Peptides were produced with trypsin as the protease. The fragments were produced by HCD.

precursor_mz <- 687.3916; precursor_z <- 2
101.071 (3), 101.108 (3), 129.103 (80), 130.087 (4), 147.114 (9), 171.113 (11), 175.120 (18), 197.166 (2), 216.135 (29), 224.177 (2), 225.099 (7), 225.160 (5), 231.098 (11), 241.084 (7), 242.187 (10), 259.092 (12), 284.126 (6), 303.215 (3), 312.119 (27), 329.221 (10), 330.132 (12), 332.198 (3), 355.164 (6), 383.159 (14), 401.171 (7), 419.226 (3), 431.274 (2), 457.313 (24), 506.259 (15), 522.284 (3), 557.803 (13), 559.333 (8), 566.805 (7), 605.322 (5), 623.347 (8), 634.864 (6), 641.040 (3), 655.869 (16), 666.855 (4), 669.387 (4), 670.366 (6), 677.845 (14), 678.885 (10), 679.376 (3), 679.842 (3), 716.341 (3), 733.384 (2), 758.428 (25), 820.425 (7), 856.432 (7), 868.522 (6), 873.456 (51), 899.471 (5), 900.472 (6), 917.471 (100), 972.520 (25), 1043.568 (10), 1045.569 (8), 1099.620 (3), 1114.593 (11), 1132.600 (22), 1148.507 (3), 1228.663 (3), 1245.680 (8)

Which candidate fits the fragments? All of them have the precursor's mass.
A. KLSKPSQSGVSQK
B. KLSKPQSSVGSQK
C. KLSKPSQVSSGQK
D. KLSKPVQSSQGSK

C

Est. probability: 99%
Fragment matches: 101.071 (immonium Q) | 101.108 (a1) | 129.103 (y1-H2O) | 130.087 (y1-NH3) | 147.114 (y1) | 216.135 (internal SK) | 224.177 (b2-H2O) | 225.160 (b2-NH3) | 242.187 (b2) | 329.221 (b3) | 332.198 (y3) | 419.226 (y4) | 457.313 (b4) | 506.259 (y5) | 557.803 (y11-H2O²⁺) | 566.805 (y11²⁺) | 605.322 (y6) | 623.347 (y12²⁺) | 678.885 (parent-NH3²⁺) | 733.384 (y7) | 820.425 (y8) | 868.522 (b8) | 899.471 (y9-H2O) | 900.472 (y9-H2O M+1) | 917.471 (y9) | 1045.569 (y10) | 1099.620 (b11) | 1114.593 (y11-H2O) | 1132.600 (y11) | 1228.663 (y12-NH3) | 1245.680 (y12)